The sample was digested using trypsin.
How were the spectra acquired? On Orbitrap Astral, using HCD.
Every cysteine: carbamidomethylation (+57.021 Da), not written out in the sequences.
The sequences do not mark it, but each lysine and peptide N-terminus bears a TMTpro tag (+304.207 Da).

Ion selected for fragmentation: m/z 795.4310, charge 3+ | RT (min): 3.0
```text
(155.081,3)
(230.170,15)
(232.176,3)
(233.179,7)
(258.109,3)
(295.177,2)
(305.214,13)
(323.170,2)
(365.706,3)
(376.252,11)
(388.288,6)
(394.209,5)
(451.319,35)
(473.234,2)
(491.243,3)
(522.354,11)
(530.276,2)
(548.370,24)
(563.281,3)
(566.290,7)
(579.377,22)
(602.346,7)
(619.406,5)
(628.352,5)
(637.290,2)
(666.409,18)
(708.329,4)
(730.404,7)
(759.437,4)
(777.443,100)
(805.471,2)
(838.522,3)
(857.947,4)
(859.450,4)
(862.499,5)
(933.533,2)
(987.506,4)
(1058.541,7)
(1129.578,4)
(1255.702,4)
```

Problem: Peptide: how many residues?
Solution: Its length is 19 residues.

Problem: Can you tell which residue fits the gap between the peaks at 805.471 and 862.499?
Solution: Gap 57.028: glycine (G), residue mass 57.021.

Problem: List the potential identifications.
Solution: APEQEQAAPGPAAGGEAPK - almost certain, 99%

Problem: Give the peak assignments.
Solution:
451.319 → y1
548.370 → y2
619.406 → y3
805.471 → y5
862.499 → y6
933.533 → y7
1255.702 → y11
628.352 → y11²⁺
376.252 → b1
602.346 → b3
730.404 → b4
859.450 → b5
987.506 → b6
1058.541 → b7
1129.578 → b8
258.109 → int. GEA
323.170 → int. APGP
394.209 → int. PGPAA
305.214 → tag ion

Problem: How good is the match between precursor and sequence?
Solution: The calculated value is m/z 795.4282, and the resulting error is +3.5 ppm.

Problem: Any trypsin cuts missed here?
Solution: The peptide contains none.